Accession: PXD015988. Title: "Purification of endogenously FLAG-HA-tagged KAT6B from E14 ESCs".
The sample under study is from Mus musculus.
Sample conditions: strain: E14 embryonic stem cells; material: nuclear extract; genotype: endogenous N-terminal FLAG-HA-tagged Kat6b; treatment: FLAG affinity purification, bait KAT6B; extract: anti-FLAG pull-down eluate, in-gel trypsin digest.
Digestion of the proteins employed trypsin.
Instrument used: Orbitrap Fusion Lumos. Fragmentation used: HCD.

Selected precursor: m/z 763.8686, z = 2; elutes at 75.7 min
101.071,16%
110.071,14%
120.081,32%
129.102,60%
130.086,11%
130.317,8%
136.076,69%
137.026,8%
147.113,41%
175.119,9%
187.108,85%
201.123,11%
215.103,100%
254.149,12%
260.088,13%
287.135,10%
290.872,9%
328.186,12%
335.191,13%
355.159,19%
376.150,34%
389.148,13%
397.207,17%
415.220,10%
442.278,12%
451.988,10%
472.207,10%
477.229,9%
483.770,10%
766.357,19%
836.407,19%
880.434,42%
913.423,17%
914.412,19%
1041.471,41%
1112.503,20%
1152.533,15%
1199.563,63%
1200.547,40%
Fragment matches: 147.113 is y1 +K, 335.191 is y3 +TS, 766.357 is y7, 913.423 is y8 +F, 1041.471 is y9 +Q, 1199.563 is y11 +SA, 215.103 is b2 +DV, 328.186 is b3 +I, 415.220 is b4 +S, 129.102 is y1-H2O, 130.086 is y1-NH3, 397.207 is b4-H2O, 187.108 is a2, 201.123 is internal-IS, 287.135 is internal-SAQ, 101.071 is Q immonium, 120.081 is F immonium
Best hit: DVISAQFENSTTSK
P(correct): 0.99
Modifications: none | Calculated monoisotopic mass: 1525.7260 Da | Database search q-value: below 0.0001 | Protein: Zinc finger MYM-type protein 4 (Zmym4, A2A791) | Precursor neutral mass: 1525.723 Da | Residues whose order the peaks leave open: D1-V2, E8-T11, T12-S13